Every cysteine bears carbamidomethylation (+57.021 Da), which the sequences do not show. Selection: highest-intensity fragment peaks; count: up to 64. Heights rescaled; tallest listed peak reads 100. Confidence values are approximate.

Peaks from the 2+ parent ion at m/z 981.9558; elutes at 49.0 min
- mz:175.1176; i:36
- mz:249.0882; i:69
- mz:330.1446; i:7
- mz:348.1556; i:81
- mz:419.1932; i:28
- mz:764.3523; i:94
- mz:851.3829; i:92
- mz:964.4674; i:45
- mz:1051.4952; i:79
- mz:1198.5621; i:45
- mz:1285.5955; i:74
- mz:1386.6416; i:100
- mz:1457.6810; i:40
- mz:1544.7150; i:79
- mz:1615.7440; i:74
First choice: M(ox)TVASATSFSLSPEYAER 99%
Molecular formula: C84H131N21O31S; Calculated mass: 1961.9041 Da; Error: -3.6 ppm; Explained intensity: 100%; Cleavages seen: 12 of 17; Stretches of unproven order: M1-T2, P13-E17
Peak annotations: y1 at 175.1176, y6 at 764.3523, y7 at 851.3829, y8 at 964.4674, y9 at 1051.4952, y10 at 1198.5621, y11 at 1285.5955, y12 at 1386.6416, y13 at 1457.6810, y14 at 1544.7150, y15 at 1615.7440, b2 at 249.0882, b3 at 348.1556, b4 at 419.1932, b3-H2O at 330.1446

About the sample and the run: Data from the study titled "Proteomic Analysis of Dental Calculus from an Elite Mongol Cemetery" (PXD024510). Digestion was done with trypsin. These spectra were measured on Q Exactive.